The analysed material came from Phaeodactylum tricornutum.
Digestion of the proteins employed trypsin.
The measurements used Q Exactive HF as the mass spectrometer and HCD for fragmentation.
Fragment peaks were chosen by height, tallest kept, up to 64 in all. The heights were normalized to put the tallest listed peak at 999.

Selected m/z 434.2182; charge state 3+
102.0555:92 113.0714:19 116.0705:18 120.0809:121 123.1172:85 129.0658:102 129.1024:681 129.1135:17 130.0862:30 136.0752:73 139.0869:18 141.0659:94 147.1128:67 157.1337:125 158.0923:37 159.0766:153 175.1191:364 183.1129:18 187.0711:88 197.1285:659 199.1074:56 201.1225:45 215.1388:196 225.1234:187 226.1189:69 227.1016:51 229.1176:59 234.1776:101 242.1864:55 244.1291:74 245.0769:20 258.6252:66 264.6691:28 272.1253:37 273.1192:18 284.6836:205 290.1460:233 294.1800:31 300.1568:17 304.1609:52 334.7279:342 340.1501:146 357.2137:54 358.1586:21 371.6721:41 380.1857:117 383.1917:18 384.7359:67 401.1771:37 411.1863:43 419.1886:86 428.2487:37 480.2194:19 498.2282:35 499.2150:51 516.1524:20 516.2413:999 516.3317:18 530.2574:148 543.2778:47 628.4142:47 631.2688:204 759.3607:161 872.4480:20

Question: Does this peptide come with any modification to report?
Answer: Nope.

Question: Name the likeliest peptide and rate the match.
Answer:
  ELDAIKDPEDR | 0.99

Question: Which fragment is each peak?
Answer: y1 = 175.1191, y2 = 290.1460, y3 = 419.1886, y4 = 516.2413, y4 2+ = 258.6252, y5 = 631.2688, y6 = 759.3607, y6 2+ = 380.1857, y7 = 872.4480, b3 = 358.1586, y1-NH3 = 158.0923, y2-NH3 = 273.1192, y3-H2O = 401.1771, y4-H2O = 498.2282, y4-NH3 = 499.2150, y6-NH3 2+ = 371.6721, b2-H2O = 225.1234, b3-H2O = 340.1501, b4-H2O = 411.1863, a1 = 102.0555, a2 = 215.1388, int. DA-CO = 159.0766, int. DA = 187.0711, int. PE-CO = 199.1074, int. LD-CO = 201.1225, int. PE = 227.1016, int. LD = 229.1176, int. IK = 242.1864, int. KD = 244.1291, int. ED = 245.0769, int. LDA = 300.1568, int. IKD = 357.2137, int. DAIK = 428.2487, immonium R = 129.1135

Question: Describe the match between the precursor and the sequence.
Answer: Error +1.6 ppm vs. calculated m/z 434.2175.

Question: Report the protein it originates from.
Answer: Carbonic anhydrase (CA, Q945G8), residues 189 to 199.

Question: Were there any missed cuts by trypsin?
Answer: The chain stayed uncut after K6, which makes 1.

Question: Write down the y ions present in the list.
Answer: y1, y2, y3, y4, y5, y6 and y7.